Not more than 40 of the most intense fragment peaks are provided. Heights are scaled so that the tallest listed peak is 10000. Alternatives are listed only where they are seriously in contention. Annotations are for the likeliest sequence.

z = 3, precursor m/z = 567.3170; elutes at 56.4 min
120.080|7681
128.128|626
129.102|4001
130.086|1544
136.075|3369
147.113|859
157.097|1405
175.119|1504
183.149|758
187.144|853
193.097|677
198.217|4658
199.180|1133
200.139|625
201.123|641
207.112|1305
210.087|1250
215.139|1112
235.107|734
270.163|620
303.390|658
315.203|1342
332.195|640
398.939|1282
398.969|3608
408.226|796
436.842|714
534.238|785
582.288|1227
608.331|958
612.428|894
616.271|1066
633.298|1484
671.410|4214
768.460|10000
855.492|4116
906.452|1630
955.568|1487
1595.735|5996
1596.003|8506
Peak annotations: 147.113 [y1]; 671.410 [y6]; 768.460 [y7]; 855.492 [y8]; 235.107 [b2]; 633.298 [b6]; 129.102 [y1-H2O]; 130.086 [y1-NH3]; 616.271 [b6-NH3]; 207.112 [a2]; 408.226 [PPVN internal]; 120.080 [immonium F]
Putative peptide: FSGQNVLVSPPVNITK
Chance of being right: 0.90
Lower-ranked matches: none
Elemental formula: C77H126N20O23 | Calculated mass: 1698.9305 Da | Precursor mass error: -0.8 ppm | Matched intensity: 44% | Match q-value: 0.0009 | From protein: Ubiquitin associated protein 2 (A0A5K4F6F3) | Location: 147-162

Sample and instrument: Taxonomy: Schistosoma mansoni. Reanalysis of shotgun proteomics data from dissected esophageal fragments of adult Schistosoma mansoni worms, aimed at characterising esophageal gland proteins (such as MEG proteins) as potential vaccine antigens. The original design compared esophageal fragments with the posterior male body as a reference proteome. Proteins were proteolysed with trypsin. For these measurements the instrument was Q Exactive HF.